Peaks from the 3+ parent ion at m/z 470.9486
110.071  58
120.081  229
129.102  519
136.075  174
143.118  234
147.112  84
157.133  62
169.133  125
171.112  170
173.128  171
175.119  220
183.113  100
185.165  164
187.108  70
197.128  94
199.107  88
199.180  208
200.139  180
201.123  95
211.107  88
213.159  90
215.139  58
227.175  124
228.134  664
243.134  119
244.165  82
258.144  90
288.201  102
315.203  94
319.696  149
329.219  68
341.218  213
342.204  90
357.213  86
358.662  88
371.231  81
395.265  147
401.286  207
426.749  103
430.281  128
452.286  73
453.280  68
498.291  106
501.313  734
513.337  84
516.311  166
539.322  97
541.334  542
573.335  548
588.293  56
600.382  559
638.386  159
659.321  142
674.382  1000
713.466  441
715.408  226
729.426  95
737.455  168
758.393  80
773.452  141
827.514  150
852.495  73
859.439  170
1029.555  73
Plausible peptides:
#1 AKLEVPVTGDILR, 0.99
PTMs: none | Molecular formula: C63H111N17O19 | Cleavages seen: 9 of 12 | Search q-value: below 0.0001 | Measured neutral mass: 1409.824 Da | Order taken from the database: A1-K2, L3-V5
Ion assignments: y1 175.119, b2-NH3 183.113, b2 200.139, internal VTG 258.144, y2 288.201, b6²⁺ 319.696, internal LEV 342.204, internal KLE 371.231, y3 401.286, y8-H2O²⁺ 426.749, a5 513.337, y4 516.311, b5 541.334, y5 573.335, b6 638.386, y6 674.382, b7 737.455, y7 773.452, y8-H2O 852.495
Likely interfering peptide: LNLVAAAIR, charge 2, m/z 470.80; its peaks: b2 228.134, b3 341.218, y5 501.313, y6 600.382, y7 713.466

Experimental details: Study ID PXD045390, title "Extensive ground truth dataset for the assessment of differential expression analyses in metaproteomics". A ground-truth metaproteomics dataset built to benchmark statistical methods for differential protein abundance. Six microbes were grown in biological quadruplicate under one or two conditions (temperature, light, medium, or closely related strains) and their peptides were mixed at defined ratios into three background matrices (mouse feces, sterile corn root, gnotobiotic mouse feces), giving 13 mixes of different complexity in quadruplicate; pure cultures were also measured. The digesting enzyme was trypsin. Run on Orbitrap Exploris 480, fragmented with HCD.